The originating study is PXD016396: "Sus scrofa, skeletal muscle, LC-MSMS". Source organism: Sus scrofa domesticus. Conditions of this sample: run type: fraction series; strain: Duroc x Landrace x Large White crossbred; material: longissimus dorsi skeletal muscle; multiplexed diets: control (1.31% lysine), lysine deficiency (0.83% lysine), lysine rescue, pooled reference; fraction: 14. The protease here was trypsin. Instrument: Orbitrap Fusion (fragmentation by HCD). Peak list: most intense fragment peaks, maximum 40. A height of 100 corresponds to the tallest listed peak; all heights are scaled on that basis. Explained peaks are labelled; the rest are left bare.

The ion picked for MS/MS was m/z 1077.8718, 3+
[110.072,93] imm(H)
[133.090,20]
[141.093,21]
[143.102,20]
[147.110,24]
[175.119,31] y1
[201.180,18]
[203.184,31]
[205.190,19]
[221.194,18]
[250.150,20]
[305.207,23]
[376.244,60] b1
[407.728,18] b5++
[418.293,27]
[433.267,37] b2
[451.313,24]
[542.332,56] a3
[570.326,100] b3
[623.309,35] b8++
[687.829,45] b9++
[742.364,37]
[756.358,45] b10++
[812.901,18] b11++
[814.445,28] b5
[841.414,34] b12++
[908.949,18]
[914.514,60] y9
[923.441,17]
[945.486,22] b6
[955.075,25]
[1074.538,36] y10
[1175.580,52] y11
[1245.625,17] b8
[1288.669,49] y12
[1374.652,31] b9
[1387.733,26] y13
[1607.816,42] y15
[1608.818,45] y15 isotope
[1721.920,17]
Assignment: [+304.2054]-AGHPFMWNEHLGYVLTC[+57.0215]PSNLGTGLR
Posterior probability: 0.99
Modifications: an iTRAQ 8-plex tag on the N-terminus and carbamidomethylation on C17; Molecular formula: C138[13C]7H219N40[15N]O39S2; Precursor error: -3.9 ppm; Explained intensity: 72%; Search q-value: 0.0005; Precursor neutral mass: 3230.594 Da